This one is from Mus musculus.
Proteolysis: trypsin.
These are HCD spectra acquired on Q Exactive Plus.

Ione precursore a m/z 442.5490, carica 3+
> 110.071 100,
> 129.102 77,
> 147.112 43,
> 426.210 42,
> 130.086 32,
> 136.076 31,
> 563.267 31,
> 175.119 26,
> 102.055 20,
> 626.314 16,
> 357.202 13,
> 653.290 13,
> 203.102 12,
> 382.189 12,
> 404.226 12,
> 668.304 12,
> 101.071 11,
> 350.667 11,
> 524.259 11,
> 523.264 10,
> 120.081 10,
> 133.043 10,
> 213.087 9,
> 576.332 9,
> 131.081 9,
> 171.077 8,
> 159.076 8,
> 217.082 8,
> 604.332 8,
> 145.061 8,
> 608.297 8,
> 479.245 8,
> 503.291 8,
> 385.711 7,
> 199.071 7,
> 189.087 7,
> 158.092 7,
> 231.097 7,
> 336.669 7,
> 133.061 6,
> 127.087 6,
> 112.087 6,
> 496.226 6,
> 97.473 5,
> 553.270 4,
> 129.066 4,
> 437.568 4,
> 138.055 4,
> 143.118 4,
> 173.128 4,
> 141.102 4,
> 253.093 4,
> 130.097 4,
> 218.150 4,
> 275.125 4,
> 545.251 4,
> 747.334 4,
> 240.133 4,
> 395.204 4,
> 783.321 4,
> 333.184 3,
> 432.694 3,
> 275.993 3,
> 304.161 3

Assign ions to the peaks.
mz,ion
110.071,imm(H)
112.087,imm(R-NH3)
120.081,imm(F)
129.102,y1-H2O
130.086,y1-NH3
145.061,int(SG)
147.112,y1
171.077,int(ST-H2O)
189.087,int(ST)
213.087,int(PD)
253.093,int(DH)
275.125,int(HH)
350.667,b6++
382.189,y7++
426.210,b4
479.245,y5
496.226,b9++
545.251,b5-H2O
563.267,b5
608.297,y6-H2O
626.314,y6

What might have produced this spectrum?
RGPDHHFSGSTK
Confidence: 99%

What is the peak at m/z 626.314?
m/z 626.314 = y6; the last 6 residues (FSGSTK), charge 1+.